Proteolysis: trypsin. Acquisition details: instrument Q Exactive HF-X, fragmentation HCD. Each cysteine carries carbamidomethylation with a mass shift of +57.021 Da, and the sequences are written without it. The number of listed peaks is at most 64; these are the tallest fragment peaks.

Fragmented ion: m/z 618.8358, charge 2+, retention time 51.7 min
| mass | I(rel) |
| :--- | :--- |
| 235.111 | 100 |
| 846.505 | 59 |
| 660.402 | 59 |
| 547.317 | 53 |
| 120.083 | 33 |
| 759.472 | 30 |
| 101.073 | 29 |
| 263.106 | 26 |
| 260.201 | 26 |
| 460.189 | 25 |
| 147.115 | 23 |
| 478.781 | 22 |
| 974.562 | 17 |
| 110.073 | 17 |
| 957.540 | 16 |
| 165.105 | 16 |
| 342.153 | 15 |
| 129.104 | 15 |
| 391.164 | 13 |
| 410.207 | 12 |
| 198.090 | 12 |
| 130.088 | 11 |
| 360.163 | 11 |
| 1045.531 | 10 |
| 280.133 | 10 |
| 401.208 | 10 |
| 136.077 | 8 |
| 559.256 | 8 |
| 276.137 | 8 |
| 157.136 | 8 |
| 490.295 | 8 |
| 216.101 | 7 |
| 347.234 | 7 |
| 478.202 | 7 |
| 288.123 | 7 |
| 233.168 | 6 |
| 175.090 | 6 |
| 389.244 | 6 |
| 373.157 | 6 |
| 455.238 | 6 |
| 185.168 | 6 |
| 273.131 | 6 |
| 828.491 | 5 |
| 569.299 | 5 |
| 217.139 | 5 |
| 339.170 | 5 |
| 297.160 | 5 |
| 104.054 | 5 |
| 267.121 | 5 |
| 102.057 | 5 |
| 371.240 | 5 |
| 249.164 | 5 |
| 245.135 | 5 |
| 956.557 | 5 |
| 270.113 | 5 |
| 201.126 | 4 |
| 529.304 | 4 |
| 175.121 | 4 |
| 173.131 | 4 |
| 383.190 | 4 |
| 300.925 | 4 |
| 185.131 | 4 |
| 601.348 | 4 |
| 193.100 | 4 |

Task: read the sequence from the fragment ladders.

Precursor m/z 618.8358, charge 2+, neutral mass 1235.657 Da.

y ions: C-terminus first, starting mass water plus a proton (19.018):
y1 147.115: +128.097 = K
y2 260.201: +113.086 = L/I
y3 389.244: +129.043 = E
y4 490.295: +101.051 = T
y5 547.317: +57.022 = G
y6 660.402: +113.085 = L/I
y7 759.472: +99.070 = V
y8 846.505: +87.033 = S
y9 974.562: +128.057 = Q
MH+ minus the last y ion: 262.10 = a gap that may be D + F (this step gives no order)

Beginning at a proton (1.007), read the b ions from the N-terminus:
b2 263.106: +262.099 = a gap that may be D + F, or M + M (this step gives no order)
b3 391.164: +128.058 = Q
b4 478.202: +87.038 = S

These singly charged ions give only part of the sequence: <262.099>QSVLGTELK. L is written for L/I.

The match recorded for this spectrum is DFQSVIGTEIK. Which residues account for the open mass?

The gap of 262.099 is DF, calculated 262.095.
Its calculated mass is 1235.640 Da, and the precursor gives 1235.657.

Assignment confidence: 99%
Ion assignments: 101.073 imm(Q), 102.057 imm(E), 120.083 imm(F), 129.104 y1-H2O+, 130.088 y1-NH3+, 147.115 y1+, 198.090 QS-H2O internal, 216.101 QS internal, 235.111 a2+, 260.201 y2+, 263.106 b2+, 270.113 GTE-H2O internal, 276.137 FQ internal, 288.123 GTE internal, 373.157 b3-H2O+, 389.244 y3+, 391.164 b3+, 401.208 IGTE internal, 460.189 b4-H2O+, 478.202 b4+, 478.781 y9-H2O++, 490.295 y4+, 529.304 y5-H2O+, 547.317 y5+, 559.256 b5-H2O+, 660.402 y6+, 759.472 y7+, 828.491 y8-H2O+, 846.505 y8+, 956.557 y9-H2O+, 957.540 y9-NH3+, 974.562 y9+